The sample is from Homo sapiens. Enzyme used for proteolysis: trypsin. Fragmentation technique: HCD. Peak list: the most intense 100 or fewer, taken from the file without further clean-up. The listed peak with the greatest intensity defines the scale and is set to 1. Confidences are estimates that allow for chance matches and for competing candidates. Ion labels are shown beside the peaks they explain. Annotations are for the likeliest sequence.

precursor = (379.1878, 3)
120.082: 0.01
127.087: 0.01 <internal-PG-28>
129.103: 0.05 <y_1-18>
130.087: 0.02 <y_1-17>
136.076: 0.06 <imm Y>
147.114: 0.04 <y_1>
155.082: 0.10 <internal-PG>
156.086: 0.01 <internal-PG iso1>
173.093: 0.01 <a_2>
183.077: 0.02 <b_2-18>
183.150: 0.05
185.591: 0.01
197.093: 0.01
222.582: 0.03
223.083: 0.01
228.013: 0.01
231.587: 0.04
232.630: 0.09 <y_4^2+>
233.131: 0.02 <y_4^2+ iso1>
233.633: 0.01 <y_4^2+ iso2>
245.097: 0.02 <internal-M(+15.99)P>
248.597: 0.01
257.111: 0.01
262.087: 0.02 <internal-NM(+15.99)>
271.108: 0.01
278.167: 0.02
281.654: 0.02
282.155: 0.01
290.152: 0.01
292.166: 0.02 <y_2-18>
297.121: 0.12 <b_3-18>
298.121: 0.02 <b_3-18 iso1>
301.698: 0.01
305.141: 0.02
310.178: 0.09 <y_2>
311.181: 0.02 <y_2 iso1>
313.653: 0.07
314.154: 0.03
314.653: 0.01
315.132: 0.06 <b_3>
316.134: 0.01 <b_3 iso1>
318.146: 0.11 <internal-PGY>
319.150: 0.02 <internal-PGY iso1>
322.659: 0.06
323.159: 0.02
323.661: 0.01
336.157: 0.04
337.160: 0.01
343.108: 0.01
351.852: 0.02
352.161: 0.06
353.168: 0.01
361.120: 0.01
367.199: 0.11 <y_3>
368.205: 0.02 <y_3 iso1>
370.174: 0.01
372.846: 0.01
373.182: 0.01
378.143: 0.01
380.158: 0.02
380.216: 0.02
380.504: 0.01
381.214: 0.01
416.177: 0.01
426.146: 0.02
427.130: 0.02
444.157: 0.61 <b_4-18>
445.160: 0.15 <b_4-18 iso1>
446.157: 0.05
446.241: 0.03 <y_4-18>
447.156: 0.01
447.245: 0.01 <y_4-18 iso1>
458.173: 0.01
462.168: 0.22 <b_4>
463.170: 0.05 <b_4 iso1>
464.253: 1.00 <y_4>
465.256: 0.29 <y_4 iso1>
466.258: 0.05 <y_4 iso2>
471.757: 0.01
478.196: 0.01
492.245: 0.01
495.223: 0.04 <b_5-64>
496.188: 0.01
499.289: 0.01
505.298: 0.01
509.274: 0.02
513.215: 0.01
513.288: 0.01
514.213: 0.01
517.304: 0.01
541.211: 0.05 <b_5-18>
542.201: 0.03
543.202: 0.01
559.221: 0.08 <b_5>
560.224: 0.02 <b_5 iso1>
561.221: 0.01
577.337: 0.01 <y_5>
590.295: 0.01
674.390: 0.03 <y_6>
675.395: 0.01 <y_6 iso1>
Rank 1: EANM(+15.99)PLPGYK [99%]
PTMs: oxidation on M4
Source protein: Plastin-3 (PLS3, P13797)
Taxon: Homo sapiens
Order not shown by the fragments: E1-N3